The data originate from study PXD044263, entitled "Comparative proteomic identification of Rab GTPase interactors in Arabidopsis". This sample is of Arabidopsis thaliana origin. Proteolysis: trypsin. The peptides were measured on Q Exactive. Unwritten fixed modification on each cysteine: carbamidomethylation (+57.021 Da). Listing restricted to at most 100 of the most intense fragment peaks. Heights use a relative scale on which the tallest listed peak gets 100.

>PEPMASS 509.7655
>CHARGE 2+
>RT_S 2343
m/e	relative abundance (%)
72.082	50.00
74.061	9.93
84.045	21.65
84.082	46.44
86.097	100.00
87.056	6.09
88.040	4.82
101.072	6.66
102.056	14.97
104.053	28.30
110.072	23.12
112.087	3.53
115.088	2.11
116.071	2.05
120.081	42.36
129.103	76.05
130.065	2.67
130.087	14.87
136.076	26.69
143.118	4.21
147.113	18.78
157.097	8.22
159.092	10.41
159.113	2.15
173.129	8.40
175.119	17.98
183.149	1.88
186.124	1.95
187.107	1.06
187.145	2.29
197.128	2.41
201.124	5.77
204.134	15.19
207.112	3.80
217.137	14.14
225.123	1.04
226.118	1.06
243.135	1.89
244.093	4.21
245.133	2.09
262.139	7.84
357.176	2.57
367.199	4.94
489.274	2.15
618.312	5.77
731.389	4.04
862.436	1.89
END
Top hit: GVMIENIDK
Probability correct: 0.99
Calculated monoisotopic mass: 1017.5165 Da
Precursor mass error: -0.0 ppm
Intensity explained: 66%
Bonds covered: 6 of 8
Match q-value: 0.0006
Measured neutral mass: 1017.516 Da
Order not fixed by the main ion series: G1-V2, N6-I7
Assignments: {"y1": 147.113, "y2": 262.139, "y4": 489.274, "y4 2+": 245.133, "y5": 618.312, "y6": 731.389, "y7": 862.436, "b2": 157.097, "y1-NH3": 130.087, "a2": 129.103, "internal IE-H2O": 225.123, "internal IE": 243.135, "internal EN": 244.093, "internal IEN": 357.176, "V immonium": 72.082, "E-H2O immonium": 84.045, "K-NH3 immonium": 84.082, "L/I immonium": 86.097, "N immonium": 87.056, "D immonium": 88.040, "E immonium": 102.056, "M immonium": 104.053}